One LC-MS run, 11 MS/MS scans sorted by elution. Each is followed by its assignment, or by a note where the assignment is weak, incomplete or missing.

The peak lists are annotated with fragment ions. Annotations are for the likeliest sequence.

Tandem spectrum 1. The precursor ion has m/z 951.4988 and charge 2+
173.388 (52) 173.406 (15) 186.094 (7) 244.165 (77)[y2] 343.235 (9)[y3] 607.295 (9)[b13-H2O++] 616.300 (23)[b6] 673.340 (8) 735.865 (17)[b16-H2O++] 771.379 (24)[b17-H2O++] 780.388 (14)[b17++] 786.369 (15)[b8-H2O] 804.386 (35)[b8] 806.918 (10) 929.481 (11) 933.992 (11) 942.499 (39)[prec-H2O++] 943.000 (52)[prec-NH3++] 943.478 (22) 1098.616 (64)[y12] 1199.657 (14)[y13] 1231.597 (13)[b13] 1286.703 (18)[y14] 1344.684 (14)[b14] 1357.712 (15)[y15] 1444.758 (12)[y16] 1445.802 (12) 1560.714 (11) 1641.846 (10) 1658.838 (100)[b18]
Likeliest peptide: KSNQSASTPTSAALGSAVPK
Estimated probability: 90%
Other contenders: -
PTMs: none
Chemical formula: C79H136N24O30
Monoisotopic mass: 1900.9854 Da

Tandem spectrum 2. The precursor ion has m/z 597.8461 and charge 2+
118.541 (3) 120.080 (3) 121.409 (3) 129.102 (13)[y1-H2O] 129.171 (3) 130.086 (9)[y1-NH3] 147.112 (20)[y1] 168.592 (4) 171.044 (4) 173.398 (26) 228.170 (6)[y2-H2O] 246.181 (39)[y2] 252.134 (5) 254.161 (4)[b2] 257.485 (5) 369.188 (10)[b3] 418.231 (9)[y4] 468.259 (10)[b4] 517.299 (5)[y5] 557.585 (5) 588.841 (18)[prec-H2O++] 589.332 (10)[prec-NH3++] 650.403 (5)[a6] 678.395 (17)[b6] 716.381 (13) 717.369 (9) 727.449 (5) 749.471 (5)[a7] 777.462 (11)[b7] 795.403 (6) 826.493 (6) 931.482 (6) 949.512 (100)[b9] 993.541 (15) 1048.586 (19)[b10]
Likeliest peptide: RPDVPIVGDVK
Estimated probability: 99%
Other contenders: -
PTMs: none
Chemical formula: C53H91N15O16
Monoisotopic mass: 1193.6768 Da

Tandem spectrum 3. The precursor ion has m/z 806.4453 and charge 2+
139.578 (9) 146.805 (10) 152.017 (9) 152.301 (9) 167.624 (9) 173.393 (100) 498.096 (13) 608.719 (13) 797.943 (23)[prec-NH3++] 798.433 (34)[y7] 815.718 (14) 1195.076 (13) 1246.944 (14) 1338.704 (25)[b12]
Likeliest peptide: RIDTIQSNPAIEVR
Estimated probability: 60%
Other contenders: anything else (40%)

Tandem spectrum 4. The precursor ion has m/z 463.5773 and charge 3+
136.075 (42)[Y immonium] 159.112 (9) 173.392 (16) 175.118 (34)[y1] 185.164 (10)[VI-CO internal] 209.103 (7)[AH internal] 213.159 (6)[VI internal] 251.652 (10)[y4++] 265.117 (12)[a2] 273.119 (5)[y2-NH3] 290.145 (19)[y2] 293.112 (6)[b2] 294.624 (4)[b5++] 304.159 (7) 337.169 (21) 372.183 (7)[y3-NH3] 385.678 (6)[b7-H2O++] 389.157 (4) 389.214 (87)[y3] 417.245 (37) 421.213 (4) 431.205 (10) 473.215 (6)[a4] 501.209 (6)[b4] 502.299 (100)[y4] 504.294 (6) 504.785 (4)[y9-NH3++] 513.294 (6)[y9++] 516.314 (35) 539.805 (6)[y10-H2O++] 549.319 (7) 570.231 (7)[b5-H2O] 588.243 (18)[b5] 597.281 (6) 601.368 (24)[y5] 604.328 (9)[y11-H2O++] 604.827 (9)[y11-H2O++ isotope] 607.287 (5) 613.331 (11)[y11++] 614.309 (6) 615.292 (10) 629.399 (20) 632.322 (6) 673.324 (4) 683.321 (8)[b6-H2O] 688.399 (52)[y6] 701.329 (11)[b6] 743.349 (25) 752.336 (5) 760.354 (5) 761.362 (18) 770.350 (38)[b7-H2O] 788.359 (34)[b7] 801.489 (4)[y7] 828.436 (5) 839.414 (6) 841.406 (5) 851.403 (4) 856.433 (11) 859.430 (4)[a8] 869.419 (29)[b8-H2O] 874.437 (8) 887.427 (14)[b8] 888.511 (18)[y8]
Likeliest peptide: YEAHSISVIVDR
Estimated probability: 99%
Other contenders: -
PTMs: none
Chemical formula: C61H97N17O20
Monoisotopic mass: 1387.7096 Da

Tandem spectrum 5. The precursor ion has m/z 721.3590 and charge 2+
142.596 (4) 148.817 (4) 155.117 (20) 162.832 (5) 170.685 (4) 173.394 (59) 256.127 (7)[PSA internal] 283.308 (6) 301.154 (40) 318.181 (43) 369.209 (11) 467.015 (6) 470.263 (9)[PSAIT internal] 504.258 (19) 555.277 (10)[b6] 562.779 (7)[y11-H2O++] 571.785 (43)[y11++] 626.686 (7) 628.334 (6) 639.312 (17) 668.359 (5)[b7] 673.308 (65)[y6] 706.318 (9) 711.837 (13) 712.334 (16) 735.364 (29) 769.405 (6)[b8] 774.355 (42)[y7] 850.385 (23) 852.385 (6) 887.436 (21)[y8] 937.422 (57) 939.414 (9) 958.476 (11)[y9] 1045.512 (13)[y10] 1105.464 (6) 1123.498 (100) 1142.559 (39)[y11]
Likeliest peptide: GEIPSAITPPSGC[Carbamidomethyl]R
Estimated probability: 99%
Other contenders: -
PTMs: carbamidomethylation on C13
Chemical formula: C60H100N18O21S
Monoisotopic mass: 1440.7031 Da

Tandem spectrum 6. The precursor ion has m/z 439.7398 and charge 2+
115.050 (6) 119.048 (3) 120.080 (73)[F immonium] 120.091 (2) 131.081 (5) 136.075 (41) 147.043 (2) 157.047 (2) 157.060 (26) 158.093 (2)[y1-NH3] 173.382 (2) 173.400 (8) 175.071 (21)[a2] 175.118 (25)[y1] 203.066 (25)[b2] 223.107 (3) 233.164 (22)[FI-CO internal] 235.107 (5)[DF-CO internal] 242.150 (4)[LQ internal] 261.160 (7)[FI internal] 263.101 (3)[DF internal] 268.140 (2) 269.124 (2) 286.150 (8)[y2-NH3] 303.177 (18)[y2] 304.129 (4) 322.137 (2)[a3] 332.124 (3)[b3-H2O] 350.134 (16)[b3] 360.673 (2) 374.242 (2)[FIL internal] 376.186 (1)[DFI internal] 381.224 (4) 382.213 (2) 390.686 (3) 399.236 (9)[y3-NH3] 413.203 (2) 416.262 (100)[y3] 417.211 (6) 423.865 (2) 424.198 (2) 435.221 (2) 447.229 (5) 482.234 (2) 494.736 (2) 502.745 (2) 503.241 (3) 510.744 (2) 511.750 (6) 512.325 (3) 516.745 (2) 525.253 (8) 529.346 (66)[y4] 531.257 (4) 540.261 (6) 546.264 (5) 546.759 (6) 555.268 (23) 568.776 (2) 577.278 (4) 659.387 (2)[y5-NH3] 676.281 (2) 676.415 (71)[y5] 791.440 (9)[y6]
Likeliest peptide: SDFILQR
Estimated probability: 99%
Other contenders: -
PTMs: none
Chemical formula: C39H63N11O12
Monoisotopic mass: 877.4658 Da

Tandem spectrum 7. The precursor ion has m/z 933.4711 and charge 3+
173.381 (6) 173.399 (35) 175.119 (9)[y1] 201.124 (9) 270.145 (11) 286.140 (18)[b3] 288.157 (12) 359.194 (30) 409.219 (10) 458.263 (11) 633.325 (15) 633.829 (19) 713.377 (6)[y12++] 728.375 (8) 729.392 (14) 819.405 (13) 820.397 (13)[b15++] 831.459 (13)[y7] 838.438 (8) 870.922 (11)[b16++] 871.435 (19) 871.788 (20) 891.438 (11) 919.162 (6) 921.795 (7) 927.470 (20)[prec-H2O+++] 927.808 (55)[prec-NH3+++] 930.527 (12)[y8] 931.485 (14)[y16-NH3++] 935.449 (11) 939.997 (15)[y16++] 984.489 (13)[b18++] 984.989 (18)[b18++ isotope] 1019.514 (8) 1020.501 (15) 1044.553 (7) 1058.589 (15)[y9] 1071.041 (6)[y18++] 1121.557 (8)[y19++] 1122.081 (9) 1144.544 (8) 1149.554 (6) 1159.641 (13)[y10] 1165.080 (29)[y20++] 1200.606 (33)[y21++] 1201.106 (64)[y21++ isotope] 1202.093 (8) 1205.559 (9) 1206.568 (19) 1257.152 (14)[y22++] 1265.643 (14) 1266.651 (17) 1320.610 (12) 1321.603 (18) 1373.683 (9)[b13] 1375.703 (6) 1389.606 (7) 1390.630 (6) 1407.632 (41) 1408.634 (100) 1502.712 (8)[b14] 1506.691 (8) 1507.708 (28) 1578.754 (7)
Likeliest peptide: GEVIASTFDRPAEEHTQVAELTIER
Estimated probability: 99%
Other contenders: -
PTMs: none
Chemical formula: C120H192N34O43
Monoisotopic mass: 2797.3883 Da
Apparently also in the isolation window: SSLAVSDGEQYGYVAYR, 2+, precursor 932.94. Ions: b3 at 288.157, b4 at 359.194, y3 at 409.219, b5 at 458.263, y6 at 728.375, y7 at 891.438, y10 at 1205.559, y12 at 1407.632, y13 at 1506.691

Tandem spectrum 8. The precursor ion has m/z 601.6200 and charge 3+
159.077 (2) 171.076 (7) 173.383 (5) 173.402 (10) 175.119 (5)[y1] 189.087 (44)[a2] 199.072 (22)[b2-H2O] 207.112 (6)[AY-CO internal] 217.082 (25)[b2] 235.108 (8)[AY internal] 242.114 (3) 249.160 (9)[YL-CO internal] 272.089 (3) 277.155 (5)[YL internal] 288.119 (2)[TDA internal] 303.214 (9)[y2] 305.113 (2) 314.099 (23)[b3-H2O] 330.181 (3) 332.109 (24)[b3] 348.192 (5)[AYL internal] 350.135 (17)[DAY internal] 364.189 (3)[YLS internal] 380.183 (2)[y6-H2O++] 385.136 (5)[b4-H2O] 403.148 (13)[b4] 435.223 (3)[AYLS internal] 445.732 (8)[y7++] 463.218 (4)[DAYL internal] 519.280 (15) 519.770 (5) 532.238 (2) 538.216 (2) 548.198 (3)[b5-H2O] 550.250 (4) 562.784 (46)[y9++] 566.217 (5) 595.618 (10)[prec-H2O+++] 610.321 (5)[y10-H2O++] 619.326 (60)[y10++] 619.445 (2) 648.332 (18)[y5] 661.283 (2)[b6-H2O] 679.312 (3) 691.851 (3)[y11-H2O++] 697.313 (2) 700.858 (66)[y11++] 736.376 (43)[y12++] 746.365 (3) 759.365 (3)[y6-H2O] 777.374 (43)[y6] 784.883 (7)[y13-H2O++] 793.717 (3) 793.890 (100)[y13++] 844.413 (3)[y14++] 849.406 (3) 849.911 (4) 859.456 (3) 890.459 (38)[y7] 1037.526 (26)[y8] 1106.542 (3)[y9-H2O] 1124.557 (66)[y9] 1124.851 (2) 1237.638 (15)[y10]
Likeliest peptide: DTDAYLSFLEESEKR
Estimated probability: 99%
Other contenders: -
PTMs: none
Chemical formula: C78H119N19O30
Monoisotopic mass: 1801.8370 Da

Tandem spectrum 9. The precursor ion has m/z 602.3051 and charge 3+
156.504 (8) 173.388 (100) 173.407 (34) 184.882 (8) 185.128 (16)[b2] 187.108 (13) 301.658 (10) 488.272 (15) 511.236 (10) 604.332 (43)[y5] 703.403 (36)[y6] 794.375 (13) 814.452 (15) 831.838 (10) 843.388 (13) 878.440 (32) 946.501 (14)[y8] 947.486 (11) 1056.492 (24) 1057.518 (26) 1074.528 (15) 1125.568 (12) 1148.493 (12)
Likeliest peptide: LAIDDALM[Oxidation]NEVSEIQK
Estimated probability: 90%
Other contenders: -
PTMs: oxidation on M8
Chemical formula: C76H129N19O29S
Monoisotopic mass: 1803.8924 Da

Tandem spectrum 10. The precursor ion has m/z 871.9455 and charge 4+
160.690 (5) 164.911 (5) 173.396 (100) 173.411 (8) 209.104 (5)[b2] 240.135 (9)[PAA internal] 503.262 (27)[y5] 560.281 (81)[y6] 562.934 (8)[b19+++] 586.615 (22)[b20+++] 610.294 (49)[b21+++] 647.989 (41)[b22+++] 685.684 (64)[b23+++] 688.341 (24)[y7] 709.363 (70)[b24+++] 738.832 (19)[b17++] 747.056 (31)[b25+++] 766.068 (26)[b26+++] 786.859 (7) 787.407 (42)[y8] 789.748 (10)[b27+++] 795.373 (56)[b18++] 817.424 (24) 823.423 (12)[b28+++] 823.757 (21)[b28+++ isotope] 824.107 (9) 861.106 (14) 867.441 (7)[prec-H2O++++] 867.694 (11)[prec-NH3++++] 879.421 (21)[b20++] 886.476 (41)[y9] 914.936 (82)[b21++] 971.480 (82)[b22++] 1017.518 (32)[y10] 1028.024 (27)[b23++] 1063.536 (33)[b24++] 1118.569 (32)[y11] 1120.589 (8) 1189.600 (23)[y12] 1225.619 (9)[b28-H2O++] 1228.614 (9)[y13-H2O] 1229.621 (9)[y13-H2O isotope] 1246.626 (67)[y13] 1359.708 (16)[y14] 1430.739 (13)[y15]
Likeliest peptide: HAGTIGGSTAHGDGAADLPAALLALGATMVVQGPSGSR
Estimated probability: 90%
Other contenders: -
PTMs: none
Chemical formula: C147H242N46O50S
Monoisotopic mass: 3483.7529 Da

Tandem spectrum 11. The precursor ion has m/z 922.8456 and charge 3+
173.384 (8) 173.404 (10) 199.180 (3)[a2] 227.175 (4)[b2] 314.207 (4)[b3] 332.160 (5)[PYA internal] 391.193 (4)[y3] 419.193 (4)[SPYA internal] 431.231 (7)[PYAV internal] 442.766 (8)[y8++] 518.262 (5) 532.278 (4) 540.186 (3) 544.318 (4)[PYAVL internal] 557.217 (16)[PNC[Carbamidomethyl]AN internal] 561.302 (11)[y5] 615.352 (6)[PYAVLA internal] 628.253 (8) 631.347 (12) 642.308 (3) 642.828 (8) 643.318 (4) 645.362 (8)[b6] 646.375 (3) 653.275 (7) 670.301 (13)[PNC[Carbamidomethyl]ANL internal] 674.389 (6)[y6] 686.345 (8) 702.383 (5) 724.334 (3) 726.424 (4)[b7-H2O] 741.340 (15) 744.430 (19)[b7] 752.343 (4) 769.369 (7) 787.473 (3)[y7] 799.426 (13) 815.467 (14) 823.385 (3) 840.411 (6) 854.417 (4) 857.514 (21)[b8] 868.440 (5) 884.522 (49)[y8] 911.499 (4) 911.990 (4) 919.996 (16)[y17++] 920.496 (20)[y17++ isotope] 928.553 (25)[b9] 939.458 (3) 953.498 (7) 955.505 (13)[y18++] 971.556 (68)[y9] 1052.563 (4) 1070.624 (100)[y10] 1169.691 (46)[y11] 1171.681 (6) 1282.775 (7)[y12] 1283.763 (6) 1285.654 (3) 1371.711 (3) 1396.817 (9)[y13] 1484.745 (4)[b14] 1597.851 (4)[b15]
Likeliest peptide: ILSPYAVLAPNC[Carbamidomethyl]ANLVVSPLIGLESR
Estimated probability: 99%
Other contenders: -
PTMs: carbamidomethylation on C12
Chemical formula: C125H208N32O36S
Monoisotopic mass: 2765.5150 Da

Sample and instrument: Organism: Ferrimicrobium acidiphilum DSM 19497. Cells lysed in 1% SDS with sonication, reduced with TCEP, alkylated with iodoacetamide, chloroform-methanol precipitated, trypsin digested, SepPak cleaned, basic reverse phase fractionated into 12 fractions; nano C18 LC on Orbitrap Fusion, DDA HCD. Sample details: run type: fraction series; strain: DSM 19497; material: cells; fraction: basic reverse phase fraction 07. Digestion was done with trypsin. MS/MS on Orbitrap Fusion, fragmentation by HCD.